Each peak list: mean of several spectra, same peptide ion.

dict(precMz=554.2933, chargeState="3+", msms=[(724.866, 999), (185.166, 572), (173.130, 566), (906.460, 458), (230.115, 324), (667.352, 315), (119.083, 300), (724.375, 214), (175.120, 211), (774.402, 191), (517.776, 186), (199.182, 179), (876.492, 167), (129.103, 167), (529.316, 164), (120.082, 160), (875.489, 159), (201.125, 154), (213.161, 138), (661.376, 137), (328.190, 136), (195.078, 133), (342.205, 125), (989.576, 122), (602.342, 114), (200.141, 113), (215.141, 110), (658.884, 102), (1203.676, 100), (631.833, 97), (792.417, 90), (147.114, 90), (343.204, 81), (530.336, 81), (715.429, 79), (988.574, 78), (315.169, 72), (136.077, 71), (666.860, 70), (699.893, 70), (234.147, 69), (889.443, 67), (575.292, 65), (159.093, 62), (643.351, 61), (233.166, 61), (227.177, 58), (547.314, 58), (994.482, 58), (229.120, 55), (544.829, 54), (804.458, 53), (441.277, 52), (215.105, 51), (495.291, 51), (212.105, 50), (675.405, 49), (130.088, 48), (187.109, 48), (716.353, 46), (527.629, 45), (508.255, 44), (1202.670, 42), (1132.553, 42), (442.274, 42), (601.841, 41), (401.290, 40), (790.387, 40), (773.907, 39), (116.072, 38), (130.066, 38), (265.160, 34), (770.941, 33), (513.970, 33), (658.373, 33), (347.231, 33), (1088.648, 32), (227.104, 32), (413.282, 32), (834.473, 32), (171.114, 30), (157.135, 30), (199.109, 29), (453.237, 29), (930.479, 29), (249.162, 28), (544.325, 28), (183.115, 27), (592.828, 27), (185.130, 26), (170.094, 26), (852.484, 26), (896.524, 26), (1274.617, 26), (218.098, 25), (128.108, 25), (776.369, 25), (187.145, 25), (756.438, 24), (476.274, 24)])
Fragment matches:
175.120  y1+
508.255  y4+
517.776  y8++
575.292  y9++
631.833  y10++
667.352  y11++
724.866  y12++
774.402  y13++
213.161  b2+
328.190  b3+
776.369  y6-NH3+
1132.553  y9-NH3+
716.353  y12-NH3++
185.166  a2+
120.082  imm F
Suggested sequence: LVDAIN[Deamidated]QLREGFER
Confidence: high
Runners-up: none close
Modifications: deamidation on N6
Calculated monoisotopic mass: 1659.8580 Da
Matched intensity: 32%
Bonds covered: 8 of 13
Protein's organism: Escherichia coli
Stretches of unproven order: Q7-E10, G11-E13

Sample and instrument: Sample source (organism): Escherichia coli. Acquired with HCD fragmentation.